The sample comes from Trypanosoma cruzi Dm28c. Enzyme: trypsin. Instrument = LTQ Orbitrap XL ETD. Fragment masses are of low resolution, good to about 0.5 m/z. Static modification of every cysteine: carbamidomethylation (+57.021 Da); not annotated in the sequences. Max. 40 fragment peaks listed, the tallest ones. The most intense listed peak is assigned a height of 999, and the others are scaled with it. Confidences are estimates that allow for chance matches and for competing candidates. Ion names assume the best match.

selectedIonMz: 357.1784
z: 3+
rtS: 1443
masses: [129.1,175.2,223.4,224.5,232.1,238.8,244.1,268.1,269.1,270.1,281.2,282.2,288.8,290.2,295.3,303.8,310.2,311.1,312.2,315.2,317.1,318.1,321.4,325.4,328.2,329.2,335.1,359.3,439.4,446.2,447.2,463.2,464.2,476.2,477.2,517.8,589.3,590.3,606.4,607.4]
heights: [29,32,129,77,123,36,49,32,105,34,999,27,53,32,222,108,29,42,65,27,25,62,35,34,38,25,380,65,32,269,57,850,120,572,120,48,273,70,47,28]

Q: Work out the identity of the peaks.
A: y1 +R = 175.2, y2 +C = 335.1, y3 +Q = 463.2, y3++ = 232.1, y4++ +L = 288.8, y3-NH3 = 446.2, b5-H2O = 476.2, b6-H2O = 589.3, b6-H2O++ or y7+++ = 295.3, y3-NH3 iso1 = 447.2, y3 iso1 = 464.2, b5-H2O iso1 = 477.2, b6-H2O iso1 = 590.3

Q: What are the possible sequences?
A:
1) EGHVALQCR, probable

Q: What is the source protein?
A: Putative RNA-binding protein (C3747_181g20, A0A2V2W4F7), residues 279 to 287; number of other genes with the same peptide: 2.

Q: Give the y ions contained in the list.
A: y1, y2, y3 and y4.

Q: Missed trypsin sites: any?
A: None present.

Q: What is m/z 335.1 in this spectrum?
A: m/z 335.1 is assigned as y2, that is, the last 2 residues (CR), charge 1+.